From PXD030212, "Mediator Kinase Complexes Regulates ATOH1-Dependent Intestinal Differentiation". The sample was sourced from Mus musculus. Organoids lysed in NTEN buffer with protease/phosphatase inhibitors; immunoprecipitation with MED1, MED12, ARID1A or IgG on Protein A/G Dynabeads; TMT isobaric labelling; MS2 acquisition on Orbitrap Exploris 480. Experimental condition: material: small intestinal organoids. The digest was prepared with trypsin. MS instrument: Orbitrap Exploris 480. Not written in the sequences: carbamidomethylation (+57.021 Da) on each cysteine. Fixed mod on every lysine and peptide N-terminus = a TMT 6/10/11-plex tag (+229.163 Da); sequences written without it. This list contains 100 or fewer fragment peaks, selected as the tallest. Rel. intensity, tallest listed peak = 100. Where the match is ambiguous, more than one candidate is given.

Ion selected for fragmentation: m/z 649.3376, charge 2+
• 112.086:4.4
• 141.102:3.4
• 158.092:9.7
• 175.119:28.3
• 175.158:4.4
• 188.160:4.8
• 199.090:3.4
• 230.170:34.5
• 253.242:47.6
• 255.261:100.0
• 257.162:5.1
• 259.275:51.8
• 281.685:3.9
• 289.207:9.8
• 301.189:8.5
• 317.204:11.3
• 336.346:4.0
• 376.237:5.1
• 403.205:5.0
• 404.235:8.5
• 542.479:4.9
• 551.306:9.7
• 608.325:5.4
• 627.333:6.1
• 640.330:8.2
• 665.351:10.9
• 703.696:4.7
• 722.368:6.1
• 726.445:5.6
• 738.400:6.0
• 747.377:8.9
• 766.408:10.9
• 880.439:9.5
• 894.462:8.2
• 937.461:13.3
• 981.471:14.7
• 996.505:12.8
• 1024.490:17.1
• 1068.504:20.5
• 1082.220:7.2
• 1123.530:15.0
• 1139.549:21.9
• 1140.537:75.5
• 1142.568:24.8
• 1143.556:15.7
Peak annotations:
175.119: y(1) +R
747.377: y(9)
981.471: y(11) +SF
317.204: b(1) +S
404.235: b(2) +S
551.306: b(3) +F
608.325: b(4) +G
665.351: b(5) +G
766.408: b(6) +T
880.439: b(8) +GG
937.461: b(9) +G
1024.490: b(10) +S
158.092: y(1)-NH3
257.162: y(2)-NH3
289.207: a(1)
376.237: a(2)
738.400: a(6)
640.330: prec-H2O²⁺
112.086: Imm-R-NH3
230.170: intact tag
Best match: SSFGGTGGGSVR - confident
Modifications: only the fixed ones; Molecular formula: C51[13C]4H89N16[15N]O19; Calculated mass: 1296.6625 Da; Explained intensity: 33%; Cleavages seen: 10 of 11; Protein: Keratin, type I cytoskeletal 19 (Krt19, P19001); Residues: 13-24; Observed mass: 1296.661 Da; Termini: one end was not made by the enzyme; Order not shown by the fragments: none